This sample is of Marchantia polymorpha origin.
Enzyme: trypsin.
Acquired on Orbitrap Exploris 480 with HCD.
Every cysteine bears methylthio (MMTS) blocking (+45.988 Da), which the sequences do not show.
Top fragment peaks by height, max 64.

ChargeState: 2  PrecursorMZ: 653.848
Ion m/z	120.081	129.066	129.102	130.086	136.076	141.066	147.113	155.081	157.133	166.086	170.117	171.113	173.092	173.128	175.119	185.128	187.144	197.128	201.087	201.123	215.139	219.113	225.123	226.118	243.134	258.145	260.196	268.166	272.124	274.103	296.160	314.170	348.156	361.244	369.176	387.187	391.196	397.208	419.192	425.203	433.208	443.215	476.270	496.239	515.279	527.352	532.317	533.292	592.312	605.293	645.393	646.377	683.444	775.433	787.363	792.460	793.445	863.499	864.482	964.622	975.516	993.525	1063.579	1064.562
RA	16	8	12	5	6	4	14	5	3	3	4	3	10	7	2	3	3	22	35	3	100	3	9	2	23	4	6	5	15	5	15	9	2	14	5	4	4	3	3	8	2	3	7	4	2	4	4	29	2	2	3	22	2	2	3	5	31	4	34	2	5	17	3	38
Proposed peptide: EIAEAFLGN[+0.9840]TIK
Probability correct: 99%
Mods: deamidation on N9; Chemical formula: C59H95N13O20; Bonds covered: 10 of 11
Assignments: imm(F) at 120.081; y1-H2O at 129.102; y1-NH3 at 130.086; y1 at 147.113; IA-CO internal at 157.133; LG internal at 171.113; AE-CO internal at 173.092; IA internal at 185.128; AE internal at 201.087; a2 at 215.139; AF internal at 219.113; b2-H2O at 225.123; b2 at 243.134; y2 at 260.196; AEA internal at 272.124; GN[+0.9840]T internal at 274.103; b3-H2O at 296.160; b3 at 314.170; EAF internal at 348.156; y3 at 361.244; LGN[+0.9840]T internal at 387.187; AEAF internal at 419.192; b4-H2O at 425.203; FLGN[+0.9840] internal at 433.208; b4 at 443.215; y4 at 476.270; b5-H2O at 496.239; y5-H2O at 515.279; y5 at 533.292; y6 at 646.377; y7-H2O at 775.433; y7 at 793.445; y8 at 864.482; y9-H2O at 975.516; y9 at 993.525; y10 at 1064.562